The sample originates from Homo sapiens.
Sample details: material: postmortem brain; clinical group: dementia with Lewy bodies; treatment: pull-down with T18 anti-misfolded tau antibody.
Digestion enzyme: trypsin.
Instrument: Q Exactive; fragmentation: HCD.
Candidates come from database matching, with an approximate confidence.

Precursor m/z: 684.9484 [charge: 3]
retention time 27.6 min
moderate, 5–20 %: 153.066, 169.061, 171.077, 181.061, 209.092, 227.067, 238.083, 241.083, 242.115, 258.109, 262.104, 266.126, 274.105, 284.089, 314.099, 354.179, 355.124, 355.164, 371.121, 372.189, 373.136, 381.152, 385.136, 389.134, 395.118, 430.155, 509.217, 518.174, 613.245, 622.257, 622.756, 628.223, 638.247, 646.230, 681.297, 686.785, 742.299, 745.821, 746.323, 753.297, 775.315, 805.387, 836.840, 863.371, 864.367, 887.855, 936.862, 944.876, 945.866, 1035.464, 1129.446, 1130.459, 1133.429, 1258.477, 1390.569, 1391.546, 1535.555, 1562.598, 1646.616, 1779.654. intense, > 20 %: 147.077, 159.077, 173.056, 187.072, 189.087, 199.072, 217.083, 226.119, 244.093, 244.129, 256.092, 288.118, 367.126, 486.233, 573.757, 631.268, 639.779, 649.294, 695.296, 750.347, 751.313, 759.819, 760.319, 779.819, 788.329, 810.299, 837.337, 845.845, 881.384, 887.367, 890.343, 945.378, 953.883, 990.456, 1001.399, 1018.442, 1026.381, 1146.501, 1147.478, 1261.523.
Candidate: KDQGGYTMHQDQEGDTDAG
Confidence in the match: secure
Other possibilities: nothing close
Molecular formula: C81H121N25O36S; Monoisotopic mass: 2051.8127 Da; Intensity explained: 71%; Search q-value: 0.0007; Protein: Microtubule-associated protein tau (MAPT, P10636); Location: 24-42; Residues the ladder does not order: K1-D2, A18-G19
Ions assigned:
mz,ion
147.08,y2 +AG
262.10,y3 +D
244.13,b2 +KD
372.19,b3 +Q
486.23,b5 +GG
649.29,b6 +Y
750.35,b7 +T
881.38,b8 +M
1018.44,b9 +H
1146.50,b10 +Q
573.76,b10(2+)
1261.52,b11 +D
631.27,b11(2+)
695.30,b12(2+) +Q
759.82,b13(2+) +E
788.33,b14(2+) +G
845.85,b15(2+) +D
953.88,b17(2+) +TD
244.09,y3-H2O
646.23,y7-H2O
226.12,b2-H2O
354.18,b3-H2O
355.16,b3-NH3
863.37,b8-H2O
622.26,b11-H2O(2+)
622.76,b11-NH3(2+)
686.79,b12-NH3(2+)
751.31,b13-NH3(2+)
779.82,b14-NH3(2+)
836.84,b15-H2O(2+)
837.34,b15-NH3(2+)
887.37,b16-H2O(2+)
887.86,b16-NH3(2+)
944.88,b17-H2O(2+)
159.08,int EG-CO
169.06,int EG-H2O
173.06,int GD
187.07,int EG
189.09,int DT-CO
199.07,int DT-H2O
217.08,int DT
256.09,int GDT-H2O
258.11,int QE
266.13,int HQ
274.11,int GDT
288.12,int TDA
355.12,int DQE-H2O
373.14,int DQE
381.15,int HQD
389.13,int GDTD
430.16,int DQEG
760.32,b13(2+) 13C
864.37,b8-H2O 13C